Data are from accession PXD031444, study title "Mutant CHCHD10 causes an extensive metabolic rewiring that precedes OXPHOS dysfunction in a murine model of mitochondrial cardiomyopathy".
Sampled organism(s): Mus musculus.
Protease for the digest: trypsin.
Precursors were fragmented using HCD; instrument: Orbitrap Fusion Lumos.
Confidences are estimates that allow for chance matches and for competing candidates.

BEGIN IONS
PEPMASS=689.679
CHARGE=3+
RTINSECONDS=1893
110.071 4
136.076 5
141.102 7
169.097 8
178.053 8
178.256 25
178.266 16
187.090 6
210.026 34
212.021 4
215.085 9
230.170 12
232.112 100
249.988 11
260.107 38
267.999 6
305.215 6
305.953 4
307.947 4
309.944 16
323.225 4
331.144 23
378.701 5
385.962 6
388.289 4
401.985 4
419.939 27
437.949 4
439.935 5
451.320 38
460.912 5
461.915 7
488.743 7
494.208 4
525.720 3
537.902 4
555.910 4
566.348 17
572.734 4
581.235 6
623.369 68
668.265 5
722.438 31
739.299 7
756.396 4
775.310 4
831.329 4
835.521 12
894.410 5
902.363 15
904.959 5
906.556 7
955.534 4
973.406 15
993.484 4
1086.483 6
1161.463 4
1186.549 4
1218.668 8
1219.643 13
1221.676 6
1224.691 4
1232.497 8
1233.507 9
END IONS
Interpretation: C[+57.0215]VAYAESHDQALVGDK[+304.2071]
Probability correct: 99%
Share of listed intensity explained: 50%
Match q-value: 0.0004
Observed mass: 2066.015 Da
Residues the ladder does not order: C1-V2, A5-Q10
Identified fragments: 110.071 [immonium H] | 136.076 [immonium Y] | 232.112 [a2] | 260.107 [b2] | 305.215 [intact tag] | 331.144 [b3] | 451.320 [y1] | 494.208 [b4] | 566.348 [y2] | 581.235 [b10²⁺] | 623.369 [y3] | 722.438 [y4] | 835.521 [y5] | 906.556 [y6] | 1161.463 [b10] | 1232.497 [b11] | 1233.507 [b11 M+1]